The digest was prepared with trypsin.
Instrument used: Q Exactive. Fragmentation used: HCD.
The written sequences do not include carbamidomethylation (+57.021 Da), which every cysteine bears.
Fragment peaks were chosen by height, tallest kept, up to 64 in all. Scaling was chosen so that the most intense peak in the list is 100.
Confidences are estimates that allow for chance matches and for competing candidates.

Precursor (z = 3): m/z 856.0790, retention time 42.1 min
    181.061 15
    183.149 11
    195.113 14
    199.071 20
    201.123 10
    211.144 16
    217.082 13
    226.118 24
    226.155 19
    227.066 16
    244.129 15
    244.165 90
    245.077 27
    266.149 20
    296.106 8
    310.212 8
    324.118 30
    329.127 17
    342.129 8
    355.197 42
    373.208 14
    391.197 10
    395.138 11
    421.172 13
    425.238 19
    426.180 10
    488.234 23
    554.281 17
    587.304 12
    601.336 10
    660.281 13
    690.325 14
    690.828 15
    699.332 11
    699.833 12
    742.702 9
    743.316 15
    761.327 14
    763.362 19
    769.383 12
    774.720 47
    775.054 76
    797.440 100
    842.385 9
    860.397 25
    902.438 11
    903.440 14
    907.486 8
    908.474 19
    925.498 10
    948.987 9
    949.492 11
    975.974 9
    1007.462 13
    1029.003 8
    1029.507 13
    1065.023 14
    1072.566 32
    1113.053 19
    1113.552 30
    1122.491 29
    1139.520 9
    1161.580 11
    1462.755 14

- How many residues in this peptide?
  Residue count: 22.

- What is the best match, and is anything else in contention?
  EDPPACYATVFDKFQPLVDEPK
Estimated probability: 99%

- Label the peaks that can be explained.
  y2 +PK	244.165
y3 +E	373.208
y4 +D	488.234
y5 +V	587.304
y7 +PL	797.440
y8 +Q	925.498
y9 +F	1072.566
y12 +FDK	1462.755
y16^2	948.987
y17^2 +C	1029.003
y19^2 +PA	1113.053
y20^2 +P	1161.580
y20^3	774.720
b2 +ED	245.077
b3 +P	342.129
y2-H2O	226.155
y3-H2O	355.197
y8-H2O	907.486
y8-NH3	908.474
b2-H2O	227.066
b3-H2O	324.118
b4-H2O	421.172
a2	217.082
int(PL-CO)	183.149
int(PP)	195.113
int(TV)	201.123
int(PL)	211.144
int(QP)	226.118
int(DK)	244.129
int(PPA)	266.149
int(PLV)	310.212
int(PAC)	329.127
int(FDK)	391.197
int(ACY)	395.138
int(PLVD)	425.238
int(PPAC)	426.180
int(PLVDE)	554.281
int(PPACYA)	660.281
y20^3 iso1	775.054
y16^2 iso1	949.492
y17^2 iso1	1029.507
y19^2 iso1	1113.552